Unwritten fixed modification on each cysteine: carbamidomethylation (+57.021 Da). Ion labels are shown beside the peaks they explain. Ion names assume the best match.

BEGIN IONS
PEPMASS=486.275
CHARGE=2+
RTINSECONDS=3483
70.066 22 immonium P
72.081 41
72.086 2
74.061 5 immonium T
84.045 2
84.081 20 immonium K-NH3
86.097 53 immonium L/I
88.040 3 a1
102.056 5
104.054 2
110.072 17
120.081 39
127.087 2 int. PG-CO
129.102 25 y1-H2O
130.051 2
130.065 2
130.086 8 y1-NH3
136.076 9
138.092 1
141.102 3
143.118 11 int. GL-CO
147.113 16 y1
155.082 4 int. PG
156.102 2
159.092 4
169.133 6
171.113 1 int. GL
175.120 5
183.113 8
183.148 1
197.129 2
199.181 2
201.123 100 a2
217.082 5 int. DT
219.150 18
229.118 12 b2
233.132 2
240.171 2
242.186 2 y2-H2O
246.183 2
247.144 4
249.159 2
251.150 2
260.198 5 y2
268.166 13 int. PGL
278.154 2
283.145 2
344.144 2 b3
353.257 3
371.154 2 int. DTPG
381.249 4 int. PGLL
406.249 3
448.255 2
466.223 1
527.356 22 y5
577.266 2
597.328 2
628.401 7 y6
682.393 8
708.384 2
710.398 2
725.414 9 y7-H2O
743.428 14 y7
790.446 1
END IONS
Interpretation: DLDTPGLLK - very likely
Elemental formula: C43H74N10O15
Calculated monoisotopic mass: 970.5335 Da
Matched intensity: 63%
Bond coverage: 5 of 8

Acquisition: The sample originates from Dreissena polymorpha. Enzymatic digestion was performed using trypsin. What were the spectra measured on? Q Exactive HF.